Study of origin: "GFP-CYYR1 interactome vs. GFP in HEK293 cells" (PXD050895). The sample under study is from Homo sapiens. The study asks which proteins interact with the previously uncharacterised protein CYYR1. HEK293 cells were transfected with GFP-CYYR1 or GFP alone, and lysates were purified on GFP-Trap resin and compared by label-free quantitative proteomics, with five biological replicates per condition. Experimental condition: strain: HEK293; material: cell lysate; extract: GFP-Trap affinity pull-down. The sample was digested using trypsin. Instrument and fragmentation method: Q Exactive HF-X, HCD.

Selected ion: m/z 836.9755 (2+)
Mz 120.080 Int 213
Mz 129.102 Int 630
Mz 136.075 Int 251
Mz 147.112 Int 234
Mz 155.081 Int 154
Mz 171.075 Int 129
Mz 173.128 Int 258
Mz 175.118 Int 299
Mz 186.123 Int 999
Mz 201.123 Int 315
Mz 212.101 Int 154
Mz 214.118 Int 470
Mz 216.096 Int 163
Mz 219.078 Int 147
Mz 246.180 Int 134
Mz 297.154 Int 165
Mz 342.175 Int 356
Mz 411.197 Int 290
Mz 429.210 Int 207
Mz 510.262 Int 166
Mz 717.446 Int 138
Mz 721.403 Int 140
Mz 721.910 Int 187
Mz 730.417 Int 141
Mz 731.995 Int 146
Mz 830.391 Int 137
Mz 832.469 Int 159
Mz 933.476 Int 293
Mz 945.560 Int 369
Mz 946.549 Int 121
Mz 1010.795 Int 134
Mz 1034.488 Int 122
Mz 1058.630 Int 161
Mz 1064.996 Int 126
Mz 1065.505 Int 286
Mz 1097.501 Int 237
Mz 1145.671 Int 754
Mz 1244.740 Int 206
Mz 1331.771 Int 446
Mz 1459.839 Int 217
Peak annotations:
y1 147.112
y2 246.180
y6 717.446
y7 832.469
y8 945.560
y9 1058.630
y10 1145.671
y11 1244.740
y12 1331.771
y13 1459.839
y13²⁺ 730.417
b2 214.118
b3 342.175
b4 429.210
y1-H2O 129.102
y13-NH3²⁺ 721.910
b4-H2O 411.197
b5-H2O 510.262
a2 186.123
int SI-CO 173.128
int SI 201.123
int QS 216.096
Call: NVQSVSIIDTELKVK
How sure: 99%
Not ruled out: nothing close
PTMs: none; Theoretical neutral mass: 1671.9407 Da; Precursor error: -2.5 ppm; Explained intensity: 68%; From protein: Pachytene checkpoint protein 2 homolog (TRIP13, Q15645); Measured neutral mass: 1671.936 Da